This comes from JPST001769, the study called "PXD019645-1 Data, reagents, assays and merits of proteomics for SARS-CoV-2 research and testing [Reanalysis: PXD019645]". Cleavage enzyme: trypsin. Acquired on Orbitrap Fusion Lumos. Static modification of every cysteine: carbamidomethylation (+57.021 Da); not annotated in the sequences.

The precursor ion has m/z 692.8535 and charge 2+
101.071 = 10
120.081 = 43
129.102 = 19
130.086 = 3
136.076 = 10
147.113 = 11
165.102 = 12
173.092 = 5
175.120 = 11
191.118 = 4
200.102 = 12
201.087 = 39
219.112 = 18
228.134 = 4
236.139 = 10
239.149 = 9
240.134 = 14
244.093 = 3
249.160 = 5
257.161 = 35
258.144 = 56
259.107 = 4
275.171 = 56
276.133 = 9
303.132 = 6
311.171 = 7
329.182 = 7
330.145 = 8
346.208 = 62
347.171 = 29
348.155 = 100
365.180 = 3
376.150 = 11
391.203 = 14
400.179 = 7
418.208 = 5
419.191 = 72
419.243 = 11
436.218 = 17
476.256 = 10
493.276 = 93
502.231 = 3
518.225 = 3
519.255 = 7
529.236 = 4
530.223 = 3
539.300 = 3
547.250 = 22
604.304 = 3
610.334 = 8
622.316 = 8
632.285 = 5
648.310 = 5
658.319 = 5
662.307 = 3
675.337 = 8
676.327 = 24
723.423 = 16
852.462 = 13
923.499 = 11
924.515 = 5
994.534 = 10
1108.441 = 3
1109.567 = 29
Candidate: FQDAAELAQHVR
Confidence in the match: 0.99
Share of listed intensity explained: 21% | Bond coverage: 8 of 11 | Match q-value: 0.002 | Measured neutral mass: 1383.692 Da | Residues whose order the peaks leave open: F1-Q2, Q9-V11
Interpreted peaks:
101.071 = 10 = immonium Q
120.081 = 43 = immonium F
129.102 = 19 = ?
130.086 = 3 = ?
136.076 = 10 = ?
147.113 = 11 = ?
165.102 = 12 = ?
173.092 = 5 = ?
175.120 = 11 = y1
191.118 = 4 = ?
200.102 = 12 = ?
201.087 = 39 = ?
219.112 = 18 = ?
228.134 = 4 = ?
236.139 = 10 = ?
239.149 = 9 = ?
240.134 = 14 = ?
244.093 = 3 = ?
249.160 = 5 = ?
257.161 = 35 = y2-NH3
258.144 = 56 = ?
259.107 = 4 = b2-NH3
275.171 = 56 = ?
276.133 = 9 = b2
303.132 = 6 = ?
311.171 = 7 = ?
329.182 = 7 = ?
330.145 = 8 = ?
346.208 = 62 = ?
347.171 = 29 = ?
348.155 = 100 = ?
365.180 = 3 = ?
376.150 = 11 = ?
391.203 = 14 = ?
400.179 = 7 = ?
418.208 = 5 = ?
419.191 = 72 = ?
419.243 = 11 = ?
436.218 = 17 = ?
476.256 = 10 = ?
493.276 = 93 = ?
502.231 = 3 = ?
518.225 = 3 = ?
519.255 = 7 = ?
529.236 = 4 = ?
530.223 = 3 = ?
539.300 = 3 = y4
547.250 = 22 = b10-H2O++
604.304 = 3 = ?
610.334 = 8 = y5
622.316 = 8 = ?
632.285 = 5 = ?
648.310 = 5 = ?
658.319 = 5 = ?
662.307 = 3 = ?
675.337 = 8 = ?
676.327 = 24 = ?
723.423 = 16 = y6
852.462 = 13 = y7
923.499 = 11 = y8
924.515 = 5 = ?
994.534 = 10 = y9
1108.441 = 3 = ?
1109.567 = 29 = y10